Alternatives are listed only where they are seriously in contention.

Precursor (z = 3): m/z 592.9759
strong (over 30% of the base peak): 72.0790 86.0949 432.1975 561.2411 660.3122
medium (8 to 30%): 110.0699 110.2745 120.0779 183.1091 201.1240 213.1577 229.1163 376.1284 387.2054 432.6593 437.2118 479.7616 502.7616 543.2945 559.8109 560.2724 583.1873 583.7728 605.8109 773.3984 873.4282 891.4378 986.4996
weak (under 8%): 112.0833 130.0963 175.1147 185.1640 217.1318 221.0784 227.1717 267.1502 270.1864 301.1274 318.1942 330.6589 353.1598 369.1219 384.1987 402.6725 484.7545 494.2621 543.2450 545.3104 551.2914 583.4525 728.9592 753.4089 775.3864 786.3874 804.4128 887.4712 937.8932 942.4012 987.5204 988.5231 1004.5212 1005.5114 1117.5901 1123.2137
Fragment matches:
mz,ion
432.1975,y3
561.2411,y4
660.3122,y5
330.6589,y5^2
773.3984,y6
387.2054,y6^2
384.1987,b3
804.4128,b7
891.4378,b8
1004.5212,b9
502.7616,b9^2
1117.5901,b10
543.2450,y4-18
786.3874,b7-18
873.4282,b8-18
437.2118,b8-18^2
986.4996,b9-18
185.1640,internal IV-28
201.1240,internal SI
213.1577,internal IV
229.1163,internal VE
301.1274,internal HY
72.0790,imm V
86.0949,imm L/I
110.0699,imm H
120.0779,imm F
Proposed sequence: VFHYGSISLIVEPC[Carbamidomethyl]R
Reliability: 0.99
Other contenders: none close
Molecular formula: C81H125N21O22S
Monoisotopic mass: 1775.9029 Da
Mass error: +1.7 ppm
Intensity explained: 64%
Bond coverage: 7 of 14
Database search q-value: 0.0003
Observed mass: 1775.906 Da

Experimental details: Taxonomy: Morus alba. The sample: material: suspension culture cells; extract: total protein, phenol extraction, tryptic digest. Digestion was done with trypsin. Setup: 6550 iFunnel Q-TOF LC/MS, CID.